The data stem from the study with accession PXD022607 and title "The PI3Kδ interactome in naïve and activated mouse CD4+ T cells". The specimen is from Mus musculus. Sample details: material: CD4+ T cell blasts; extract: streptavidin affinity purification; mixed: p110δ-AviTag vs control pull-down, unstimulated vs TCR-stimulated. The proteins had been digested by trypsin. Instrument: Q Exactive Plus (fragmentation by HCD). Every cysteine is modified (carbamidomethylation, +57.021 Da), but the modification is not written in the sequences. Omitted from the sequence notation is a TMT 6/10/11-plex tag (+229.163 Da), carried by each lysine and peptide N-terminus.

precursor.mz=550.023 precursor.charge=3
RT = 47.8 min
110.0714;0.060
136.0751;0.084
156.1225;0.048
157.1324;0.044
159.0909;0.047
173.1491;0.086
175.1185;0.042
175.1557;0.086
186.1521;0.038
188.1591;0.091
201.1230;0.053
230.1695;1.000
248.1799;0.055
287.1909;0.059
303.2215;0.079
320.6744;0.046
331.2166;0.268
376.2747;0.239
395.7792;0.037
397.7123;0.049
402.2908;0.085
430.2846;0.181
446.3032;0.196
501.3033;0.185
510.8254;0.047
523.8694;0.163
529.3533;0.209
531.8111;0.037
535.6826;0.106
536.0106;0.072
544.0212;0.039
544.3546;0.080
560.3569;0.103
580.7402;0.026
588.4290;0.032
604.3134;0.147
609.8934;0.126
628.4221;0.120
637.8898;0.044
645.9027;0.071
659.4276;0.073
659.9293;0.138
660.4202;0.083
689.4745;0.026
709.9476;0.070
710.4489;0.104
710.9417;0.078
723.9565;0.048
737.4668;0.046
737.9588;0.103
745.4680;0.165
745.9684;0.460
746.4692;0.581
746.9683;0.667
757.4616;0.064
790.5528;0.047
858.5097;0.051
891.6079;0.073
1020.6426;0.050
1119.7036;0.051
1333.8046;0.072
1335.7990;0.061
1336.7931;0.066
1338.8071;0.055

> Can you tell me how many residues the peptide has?
Residues: 9.

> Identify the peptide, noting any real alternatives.
TVVVETGKK
Confidence: 99%
Competing matches: n/a

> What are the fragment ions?
230.17 tag ion | 303.22 a1 | 331.22 b1 | 376.27 y1 | 395.78 y3++ | 402.29 a2 | 430.28 b2 | 446.30 y4++ | 510.83 y5++ | 529.35 b3 | 544.02 p-H2O+++ | 560.36 y6++ | 609.89 y7++ | 628.42 b4 | 659.43 y8++ | 757.46 b5 | 790.55 y3 | 858.51 b6 | 891.61 y4 | 1020.64 y5 | 1119.70 y6